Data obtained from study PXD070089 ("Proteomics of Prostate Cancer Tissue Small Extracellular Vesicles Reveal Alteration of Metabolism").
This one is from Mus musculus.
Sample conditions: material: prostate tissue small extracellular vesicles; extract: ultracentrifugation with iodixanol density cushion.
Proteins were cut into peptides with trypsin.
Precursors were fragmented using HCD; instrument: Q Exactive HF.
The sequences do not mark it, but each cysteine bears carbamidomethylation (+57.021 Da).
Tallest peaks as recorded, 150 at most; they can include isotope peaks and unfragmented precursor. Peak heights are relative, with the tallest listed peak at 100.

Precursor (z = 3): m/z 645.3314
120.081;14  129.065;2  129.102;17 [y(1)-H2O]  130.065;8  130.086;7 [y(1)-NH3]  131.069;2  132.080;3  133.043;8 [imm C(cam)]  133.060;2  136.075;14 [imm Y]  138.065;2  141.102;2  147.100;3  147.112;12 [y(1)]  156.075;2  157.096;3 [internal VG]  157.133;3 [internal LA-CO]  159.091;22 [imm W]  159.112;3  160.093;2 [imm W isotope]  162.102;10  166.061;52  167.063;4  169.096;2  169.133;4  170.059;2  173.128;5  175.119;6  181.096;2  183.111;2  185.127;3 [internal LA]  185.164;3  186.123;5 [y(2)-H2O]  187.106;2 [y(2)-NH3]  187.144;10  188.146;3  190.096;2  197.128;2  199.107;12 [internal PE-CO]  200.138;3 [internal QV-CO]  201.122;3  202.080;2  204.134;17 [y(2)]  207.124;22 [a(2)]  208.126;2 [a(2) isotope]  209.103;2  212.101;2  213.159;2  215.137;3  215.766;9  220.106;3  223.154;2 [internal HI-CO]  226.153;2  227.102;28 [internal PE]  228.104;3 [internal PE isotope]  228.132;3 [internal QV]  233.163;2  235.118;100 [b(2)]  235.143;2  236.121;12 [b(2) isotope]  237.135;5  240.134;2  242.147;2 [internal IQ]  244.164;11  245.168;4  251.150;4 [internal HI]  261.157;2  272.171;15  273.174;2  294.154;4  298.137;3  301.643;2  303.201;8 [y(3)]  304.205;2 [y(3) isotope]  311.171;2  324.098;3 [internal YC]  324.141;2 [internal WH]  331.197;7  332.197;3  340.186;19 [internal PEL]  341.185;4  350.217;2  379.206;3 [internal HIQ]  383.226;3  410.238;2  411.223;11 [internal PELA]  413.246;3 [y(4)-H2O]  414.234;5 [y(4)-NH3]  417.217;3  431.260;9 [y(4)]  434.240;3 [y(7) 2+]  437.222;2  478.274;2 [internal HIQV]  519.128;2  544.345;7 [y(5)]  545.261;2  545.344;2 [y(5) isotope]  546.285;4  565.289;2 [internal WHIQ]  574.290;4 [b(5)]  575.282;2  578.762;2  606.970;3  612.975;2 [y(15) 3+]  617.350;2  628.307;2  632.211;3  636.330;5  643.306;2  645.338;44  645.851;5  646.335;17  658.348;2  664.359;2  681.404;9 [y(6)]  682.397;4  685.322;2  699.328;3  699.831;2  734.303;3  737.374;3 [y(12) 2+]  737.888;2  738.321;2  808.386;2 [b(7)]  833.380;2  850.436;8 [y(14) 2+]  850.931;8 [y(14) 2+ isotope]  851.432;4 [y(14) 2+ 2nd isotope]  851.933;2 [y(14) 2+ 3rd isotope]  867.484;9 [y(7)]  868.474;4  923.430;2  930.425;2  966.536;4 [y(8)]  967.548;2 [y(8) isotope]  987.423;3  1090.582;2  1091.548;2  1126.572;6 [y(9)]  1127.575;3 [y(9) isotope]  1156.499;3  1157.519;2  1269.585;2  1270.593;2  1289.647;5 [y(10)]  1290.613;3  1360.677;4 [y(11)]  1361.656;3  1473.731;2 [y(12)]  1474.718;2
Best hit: PHPELAYCVWHIQVGK
Estimated probability: 0.99
Mods: only the fixed ones | Molecular formula: C90H132N24O22S | Precursor mass error: +2.8 ppm | Share of listed intensity explained: 53% | Bonds covered: 14 of 15 | Source protein: CUB and zona pellucida-like domain-containing protein 1 (Cuzd1, P70412) | Organism: Mus musculus | Order taken from the database: P3-E4